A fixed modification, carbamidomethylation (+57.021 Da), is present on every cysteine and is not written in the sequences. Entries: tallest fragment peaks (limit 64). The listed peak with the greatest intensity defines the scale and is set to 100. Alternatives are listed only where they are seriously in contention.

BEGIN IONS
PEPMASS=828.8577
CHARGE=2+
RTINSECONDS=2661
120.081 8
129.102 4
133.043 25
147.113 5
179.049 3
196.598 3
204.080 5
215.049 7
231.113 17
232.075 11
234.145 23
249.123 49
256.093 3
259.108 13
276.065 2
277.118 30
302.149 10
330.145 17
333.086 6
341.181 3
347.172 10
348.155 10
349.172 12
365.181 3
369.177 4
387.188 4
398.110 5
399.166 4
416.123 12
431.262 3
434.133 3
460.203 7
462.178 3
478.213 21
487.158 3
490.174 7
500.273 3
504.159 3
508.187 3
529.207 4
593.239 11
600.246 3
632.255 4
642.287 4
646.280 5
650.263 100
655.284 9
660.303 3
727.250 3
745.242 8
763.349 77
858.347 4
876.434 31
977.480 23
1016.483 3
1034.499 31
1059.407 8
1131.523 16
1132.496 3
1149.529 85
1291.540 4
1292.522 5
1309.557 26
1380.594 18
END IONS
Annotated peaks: {"immonium F": 120.081, "y1-H2O": 129.102, "immonium C(cam)": 133.043, "y1": 147.113, "internal-AC-CO": 204.080, "internal-AC": 232.075, "y2": 234.145, "a2": 249.123, "b2-H2O": 259.108, "internal-CN[Deamidated]": 276.065, "b2": 277.118, "b3-H2O": 330.145, "internal-CN[Deamidated]G": 333.086, "b3": 348.155, "y3": 349.172, "internal-N[Deamidated]GTI": 387.188, "internal-CN[Deamidated]GT": 434.133, "y4-H2O": 460.203, "y4": 478.213, "b4-H2O": 490.174, "b4": 508.187, "y5": 593.239, "y6-H2O": 632.255, "y12-H2O++": 646.280, "y6": 650.263, "y12++": 655.284, "y7": 763.349, "y8": 876.434, "y9": 977.480, "y10-H2O": 1016.483, "y10": 1034.499, "y11-H2O": 1131.523, "y11-NH3": 1132.496, "y11": 1149.529, "y12-NH3": 1292.522, "y12": 1309.557, "y13": 1380.594}
Sequences that fit:
* EFACN[Deamidated]GTIIGDEDSK [99%]
PTMs: deamidation on N5
Monoisotopic mass: 1655.6985 Da
Error: +1.4 ppm
Bonds covered: 13 of 14
Source protein: SUI1 domain-containing protein (SMACR_05425, A0A8S8ZEB6)
Observed mass: 1655.701 Da
Residues whose order the peaks leave open: E1-F2

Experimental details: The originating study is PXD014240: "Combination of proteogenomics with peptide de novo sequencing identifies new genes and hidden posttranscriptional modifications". The sample comes from Sordaria macrospora. Cleavage enzyme: trypsin.